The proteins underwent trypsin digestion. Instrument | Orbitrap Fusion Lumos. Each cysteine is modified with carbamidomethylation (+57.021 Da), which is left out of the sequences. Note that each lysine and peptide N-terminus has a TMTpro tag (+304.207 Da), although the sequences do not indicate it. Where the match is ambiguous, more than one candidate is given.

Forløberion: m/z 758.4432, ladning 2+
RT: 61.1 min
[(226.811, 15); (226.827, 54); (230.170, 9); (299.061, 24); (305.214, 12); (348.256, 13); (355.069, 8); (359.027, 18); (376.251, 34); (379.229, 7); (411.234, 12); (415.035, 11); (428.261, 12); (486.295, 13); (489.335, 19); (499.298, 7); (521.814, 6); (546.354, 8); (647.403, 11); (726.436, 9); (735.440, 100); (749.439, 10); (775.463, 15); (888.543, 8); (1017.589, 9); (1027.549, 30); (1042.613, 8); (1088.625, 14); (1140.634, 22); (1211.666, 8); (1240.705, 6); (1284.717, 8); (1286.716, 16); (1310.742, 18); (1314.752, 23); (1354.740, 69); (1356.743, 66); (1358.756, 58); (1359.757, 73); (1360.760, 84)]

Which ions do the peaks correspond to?
mz,ion
428.261,y4
499.298,y5
1027.549,y10
1140.634,y11
376.251,b1
489.335,b2
546.354,b3
647.403,b4
775.463,b5
888.543,b6
1017.589,b7
1088.625,b8
411.234,y4-NH3
348.256,a1
749.439,parent-H2O^2
305.214,intact tag

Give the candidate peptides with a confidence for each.
  ALGTQIT[Formyl]APVGR [90%]

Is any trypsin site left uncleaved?
Missed cleavages: none.

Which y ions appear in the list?
y4, y5, y10 and y11.